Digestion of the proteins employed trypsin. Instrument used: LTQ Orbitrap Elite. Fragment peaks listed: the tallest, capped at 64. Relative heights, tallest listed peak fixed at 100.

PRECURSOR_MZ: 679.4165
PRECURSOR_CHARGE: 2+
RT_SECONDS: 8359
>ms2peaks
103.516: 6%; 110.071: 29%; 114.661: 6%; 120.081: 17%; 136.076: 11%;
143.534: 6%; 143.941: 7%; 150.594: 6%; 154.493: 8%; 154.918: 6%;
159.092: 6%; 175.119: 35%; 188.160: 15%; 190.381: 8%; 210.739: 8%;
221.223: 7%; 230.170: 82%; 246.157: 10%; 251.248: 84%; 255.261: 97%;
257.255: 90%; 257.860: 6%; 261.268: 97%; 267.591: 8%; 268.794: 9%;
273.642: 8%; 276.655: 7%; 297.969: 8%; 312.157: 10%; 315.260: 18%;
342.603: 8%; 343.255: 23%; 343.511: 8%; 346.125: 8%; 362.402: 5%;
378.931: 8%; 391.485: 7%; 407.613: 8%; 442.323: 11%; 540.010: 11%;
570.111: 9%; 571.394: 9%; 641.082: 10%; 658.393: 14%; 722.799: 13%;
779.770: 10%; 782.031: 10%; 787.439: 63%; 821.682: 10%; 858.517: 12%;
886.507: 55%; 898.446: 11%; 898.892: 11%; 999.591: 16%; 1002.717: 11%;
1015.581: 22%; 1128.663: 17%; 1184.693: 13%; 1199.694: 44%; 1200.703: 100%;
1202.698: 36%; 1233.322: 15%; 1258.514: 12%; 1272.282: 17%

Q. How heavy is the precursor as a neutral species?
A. (m/z − 1.00728) × 2 = 1356.818 Da.

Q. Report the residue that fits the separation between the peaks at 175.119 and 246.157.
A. The separation is 71.038, consistent with alanine (A) at residue mass 71.037.

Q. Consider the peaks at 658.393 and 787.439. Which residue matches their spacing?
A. The interval measures 129.046 and matches glutamate (E), residue mass 129.043.

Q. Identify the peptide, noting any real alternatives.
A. [TMT6plex]-LVSEEVLLAR, probability 0.99

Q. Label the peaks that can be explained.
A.
- y1, 175.119
- cleaved tag, 230.170
- y2, 246.157
- a1, 315.260
- b1, 343.255
- int. SEE, 346.125
- b2, 442.323
- y5, 571.394
- b4, 658.393
- b5, 787.439
- a6, 858.517
- b6, 886.507
- b7, 999.591
- y9, 1015.581

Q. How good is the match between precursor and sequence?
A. The theoretical value, m/z 679.4163, yields a relative error of +0.4 ppm.